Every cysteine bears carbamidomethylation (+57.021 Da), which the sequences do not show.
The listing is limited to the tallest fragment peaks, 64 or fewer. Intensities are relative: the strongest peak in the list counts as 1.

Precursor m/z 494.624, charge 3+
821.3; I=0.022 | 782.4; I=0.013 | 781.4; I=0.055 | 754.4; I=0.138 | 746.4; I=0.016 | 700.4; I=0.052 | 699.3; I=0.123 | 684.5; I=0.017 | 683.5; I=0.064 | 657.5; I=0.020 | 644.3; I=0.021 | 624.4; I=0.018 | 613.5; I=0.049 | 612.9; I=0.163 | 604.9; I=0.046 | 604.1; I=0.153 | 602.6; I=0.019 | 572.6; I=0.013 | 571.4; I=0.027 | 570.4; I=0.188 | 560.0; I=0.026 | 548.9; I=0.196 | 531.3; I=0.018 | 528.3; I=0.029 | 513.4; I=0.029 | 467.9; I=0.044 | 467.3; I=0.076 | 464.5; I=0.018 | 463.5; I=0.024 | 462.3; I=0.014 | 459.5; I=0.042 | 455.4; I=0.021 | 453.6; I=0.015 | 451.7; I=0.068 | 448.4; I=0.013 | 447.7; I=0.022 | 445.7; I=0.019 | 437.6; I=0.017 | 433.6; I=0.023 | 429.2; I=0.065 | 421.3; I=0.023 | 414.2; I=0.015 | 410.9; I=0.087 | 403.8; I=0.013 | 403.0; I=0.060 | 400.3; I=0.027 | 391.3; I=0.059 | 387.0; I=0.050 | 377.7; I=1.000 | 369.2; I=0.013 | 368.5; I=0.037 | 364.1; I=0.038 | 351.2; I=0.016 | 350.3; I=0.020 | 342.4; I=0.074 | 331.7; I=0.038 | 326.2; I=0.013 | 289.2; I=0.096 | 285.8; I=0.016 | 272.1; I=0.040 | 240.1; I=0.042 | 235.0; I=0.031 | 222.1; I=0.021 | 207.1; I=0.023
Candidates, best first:
- EKQYLHIGLKPR [confident, 99%]
Elemental formula: C68H112N20O17; Backbone bonds with an ion: 8 of 11; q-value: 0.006; Order taken from the database: E1-K2, L9-K10, P11-R12
Peak identities: b2-H2O 240.1, y2 272.1, y6(2+) 342.4, y7(2+) 410.9, y8(2+) 467.3, y4 513.4, y9(2+) 548.9, y5 570.4, y5 iso1 571.4, y10(2+) 612.9, b5-H2O 644.3, y6 683.5, y6 iso1 684.5

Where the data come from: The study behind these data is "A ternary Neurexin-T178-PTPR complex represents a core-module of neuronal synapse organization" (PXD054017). The study covers Mus musculus and Rattus norvegicus. Conditions of this sample: material: brain membrane fraction; treatment: affinity purification with anti-GBRG2; method: Orbitrap Elite, CID top10. Enzymatic digestion was performed using trypsin. The fragment scans are low resolution (about ±0.5 m/z).